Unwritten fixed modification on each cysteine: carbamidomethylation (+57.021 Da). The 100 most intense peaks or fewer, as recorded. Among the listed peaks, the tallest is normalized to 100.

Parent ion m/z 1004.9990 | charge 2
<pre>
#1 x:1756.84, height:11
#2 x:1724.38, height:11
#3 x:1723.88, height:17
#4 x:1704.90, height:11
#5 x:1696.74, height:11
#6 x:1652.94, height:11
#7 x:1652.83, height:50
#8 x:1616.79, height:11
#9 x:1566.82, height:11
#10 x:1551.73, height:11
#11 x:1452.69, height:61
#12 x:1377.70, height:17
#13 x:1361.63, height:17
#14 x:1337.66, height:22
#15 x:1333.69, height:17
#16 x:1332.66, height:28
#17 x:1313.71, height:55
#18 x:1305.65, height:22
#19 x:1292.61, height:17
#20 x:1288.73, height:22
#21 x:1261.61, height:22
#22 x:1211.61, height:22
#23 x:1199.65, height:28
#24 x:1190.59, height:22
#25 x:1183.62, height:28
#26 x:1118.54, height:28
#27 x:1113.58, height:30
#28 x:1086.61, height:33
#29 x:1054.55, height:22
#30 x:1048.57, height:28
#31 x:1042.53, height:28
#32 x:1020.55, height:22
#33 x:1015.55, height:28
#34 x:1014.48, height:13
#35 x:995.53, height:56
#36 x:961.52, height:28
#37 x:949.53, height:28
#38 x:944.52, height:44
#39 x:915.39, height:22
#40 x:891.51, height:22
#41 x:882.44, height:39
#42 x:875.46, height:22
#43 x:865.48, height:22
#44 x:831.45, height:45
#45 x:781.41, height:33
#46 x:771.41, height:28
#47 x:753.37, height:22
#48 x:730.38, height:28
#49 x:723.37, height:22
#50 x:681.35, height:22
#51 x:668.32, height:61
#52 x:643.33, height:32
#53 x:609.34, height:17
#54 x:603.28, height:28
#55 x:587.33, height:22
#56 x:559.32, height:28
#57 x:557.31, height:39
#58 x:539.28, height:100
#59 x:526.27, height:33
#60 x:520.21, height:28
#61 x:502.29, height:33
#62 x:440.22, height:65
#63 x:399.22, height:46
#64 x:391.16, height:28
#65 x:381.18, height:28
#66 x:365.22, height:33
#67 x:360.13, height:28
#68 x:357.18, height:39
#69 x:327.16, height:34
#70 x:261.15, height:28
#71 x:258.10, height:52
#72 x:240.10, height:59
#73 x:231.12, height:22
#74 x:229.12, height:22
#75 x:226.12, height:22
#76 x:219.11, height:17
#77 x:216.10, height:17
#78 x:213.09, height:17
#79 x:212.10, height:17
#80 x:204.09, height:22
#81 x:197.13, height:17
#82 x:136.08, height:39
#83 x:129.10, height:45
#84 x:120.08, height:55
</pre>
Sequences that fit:
1. [+42.0106]-ASGVTVDENVLTIFNEMK (confidence 90%)
Molecular formula: C87H141N21O31S; Theoretical neutral mass: 2007.9823 Da; Mass error: +0.6 ppm; Matched intensity: 30%; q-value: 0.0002; Residues the ladder does not order: A1-G3, T5-V6, E8-V10, T12-I13, F14-K18
Fragment matches:
668.32 y5
882.44 y7
995.53 y8
1337.66 y11
1452.69 y12
1652.83 y14
258.10 b3
357.18 b4
557.31 b6
1014.48 b10
240.10 b3-H2O
440.22 b5-H2O
539.28 b6-H2O
1211.61 b12-NH3
120.08 F immonium

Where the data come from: Organism: Cyprinus carpio. The study examines how common carp skin mucus proteins change after exposure to the ciliate parasite Ichthyophthirius multifiliis. Fish were exposed by cohabitation with naturally infected gourami, and their skin mucus was sampled at 1 and 9 days post-exposure, alongside non-exposed controls (3 fish per group). Sample conditions: material: skin mucus; treatment: non-exposed control; group: non-exposed control. Digestion enzyme: trypsin. Instrument = TripleTOF 5600.